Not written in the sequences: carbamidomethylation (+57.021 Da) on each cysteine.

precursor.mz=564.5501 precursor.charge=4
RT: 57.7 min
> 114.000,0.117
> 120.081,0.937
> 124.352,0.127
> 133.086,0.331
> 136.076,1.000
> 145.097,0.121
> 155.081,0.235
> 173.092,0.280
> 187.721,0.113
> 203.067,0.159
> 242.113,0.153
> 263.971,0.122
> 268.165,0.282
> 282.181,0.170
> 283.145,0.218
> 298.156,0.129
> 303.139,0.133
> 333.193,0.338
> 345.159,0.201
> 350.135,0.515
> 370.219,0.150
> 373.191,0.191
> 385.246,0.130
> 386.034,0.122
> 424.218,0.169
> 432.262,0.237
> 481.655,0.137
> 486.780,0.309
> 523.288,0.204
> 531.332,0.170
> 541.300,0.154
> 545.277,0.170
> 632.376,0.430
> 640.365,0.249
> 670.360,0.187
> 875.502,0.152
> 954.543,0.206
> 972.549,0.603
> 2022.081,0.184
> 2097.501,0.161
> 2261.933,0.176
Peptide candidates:
* ATLVCLISDFYPGSVTVVWK | 90%
PTMs: only the fixed ones; Elemental formula: C106H163N23O29S; Mass error: +0.2 ppm; Intensity explained: 67%; Bonds covered: 9 of 19; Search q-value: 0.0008; Measured neutral mass: 2254.171 Da; Residues whose order the peaks leave open: A1-T2, L3-V4, L6-Y11, G13-V15, W19-K20
Explained peaks:
> 114.000,0.117 [n/a]
> 120.081,0.937 [F immonium]
> 124.352,0.127 [n/a]
> 133.086,0.331 [n/a]
> 136.076,1.000 [Y immonium]
> 145.097,0.121 [a2]
> 155.081,0.235 [b2-H2O]
> 173.092,0.280 [b2]
> 187.721,0.113 [n/a]
> 203.067,0.159 [int. SD]
> 242.113,0.153 [int. PGS]
> 263.971,0.122 [n/a]
> 268.165,0.282 [b3-H2O]
> 282.181,0.170 [n/a]
> 283.145,0.218 [n/a]
> 298.156,0.129 [n/a]
> 303.139,0.133 [n/a]
> 333.193,0.338 [y2]
> 345.159,0.201 [n/a]
> 350.135,0.515 [int. SDF]
> 370.219,0.150 [n/a]
> 373.191,0.191 [int. LVC]
> 385.246,0.130 [b4]
> 386.034,0.122 [n/a]
> 424.218,0.169 [n/a]
> 432.262,0.237 [y3]
> 481.655,0.137 [n/a]
> 486.780,0.309 [y9++]
> 523.288,0.204 [n/a]
> 531.332,0.170 [y4]
> 541.300,0.154 [int. PGSVTV]
> 545.277,0.170 [b5]
> 632.376,0.430 [y5]
> 640.365,0.249 [n/a]
> 670.360,0.187 [n/a]
> 875.502,0.152 [y8]
> 954.543,0.206 [y9-H2O]
> 972.549,0.603 [y9]
> 2022.081,0.184 [n/a]
> 2097.501,0.161 [n/a]
> 2261.933,0.176 [n/a]

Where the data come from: Digest: trypsin. Acquired on Q Exactive.